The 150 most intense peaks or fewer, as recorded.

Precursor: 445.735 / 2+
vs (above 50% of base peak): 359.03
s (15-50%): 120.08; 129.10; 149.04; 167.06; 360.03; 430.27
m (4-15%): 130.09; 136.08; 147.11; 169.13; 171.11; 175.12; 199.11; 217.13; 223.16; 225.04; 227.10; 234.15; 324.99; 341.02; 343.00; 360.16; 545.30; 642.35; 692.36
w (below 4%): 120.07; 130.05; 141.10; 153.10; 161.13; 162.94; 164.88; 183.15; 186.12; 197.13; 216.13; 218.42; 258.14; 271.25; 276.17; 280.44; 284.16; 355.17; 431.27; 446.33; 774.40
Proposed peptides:
#1 TPFDPVSK (confident)
Modifications: none | Calculated monoisotopic mass: 889.4545 Da | Bond coverage: 5 of 7 | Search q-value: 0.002 | Neutral mass: 889.455 Da
What each peak is:
120.08 Imm-F
129.10 y1-18
130.09 y1-17
147.11 y1
171.11 a2
199.11 b2
216.13 y2-18
234.15 y2
284.16 internal-PVS
360.16 internal-PFD
430.27 y4
431.27 y4 M+1
545.30 y5
692.36 y6

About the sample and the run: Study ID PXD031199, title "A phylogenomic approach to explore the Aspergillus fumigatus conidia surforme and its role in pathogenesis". The sample: material: conidial surface peptides (trypsin shaving); medium: potato dextrose agar. Cleavage enzyme: trypsin. For these measurements the instrument was Q Exactive HF.